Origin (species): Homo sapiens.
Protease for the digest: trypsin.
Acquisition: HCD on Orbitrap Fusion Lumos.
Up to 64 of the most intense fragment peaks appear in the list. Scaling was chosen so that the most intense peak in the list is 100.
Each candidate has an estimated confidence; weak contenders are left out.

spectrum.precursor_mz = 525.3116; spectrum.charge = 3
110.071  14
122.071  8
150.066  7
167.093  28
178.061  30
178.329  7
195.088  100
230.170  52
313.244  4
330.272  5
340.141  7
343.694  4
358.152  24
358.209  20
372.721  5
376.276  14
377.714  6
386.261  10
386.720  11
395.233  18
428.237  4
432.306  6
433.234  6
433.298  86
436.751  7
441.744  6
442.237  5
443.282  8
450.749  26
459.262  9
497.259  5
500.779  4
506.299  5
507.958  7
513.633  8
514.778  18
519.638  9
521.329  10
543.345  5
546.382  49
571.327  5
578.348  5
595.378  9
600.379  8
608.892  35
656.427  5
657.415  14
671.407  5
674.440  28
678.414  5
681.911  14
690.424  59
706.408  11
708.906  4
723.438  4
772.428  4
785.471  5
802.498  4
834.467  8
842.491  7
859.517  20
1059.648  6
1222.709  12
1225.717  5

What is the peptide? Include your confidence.
GHYK(+229.16)GQQIGK(+229.16)
Match confidence: 99%

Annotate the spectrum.
376.28 y1; 433.30 y2; 546.38 y3; 674.44 y4; 802.50 y5; 859.52 y6; 608.89 y7++; 690.42 y8++; 195.09 b2; 358.15 b3; 358.21 b4++; 772.43 b5; 386.72 b5++; 450.75 b6++; 514.78 b7++; 656.43 y4-H2O; 657.42 y4-NH3; 785.47 y5-NH3; 842.49 y6-NH3; 600.38 y7-NH3++; 681.91 y8-NH3++; 340.14 b3-H2O; 377.71 b5-H2O++; 441.74 b6-H2O++; 442.24 b6-NH3++; 167.09 a2; 519.64 precursor-NH3+++; 521.33 internal YK(+229.16); 543.35 internal K(+229.16)GQ; 578.35 internal YK(+229.16)G; 671.41 internal K(+229.16)GQQ; 706.41 internal YK(+229.16)GQ; 110.07 H immonium; 230.17 cleaved tag

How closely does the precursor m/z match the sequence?
Since the calculated m/z is 525.3120, the error works out to -0.8 ppm.

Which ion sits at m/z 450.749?
m/z 450.749: b6++, the first 6 residues (GHYKGQ), charge 2+.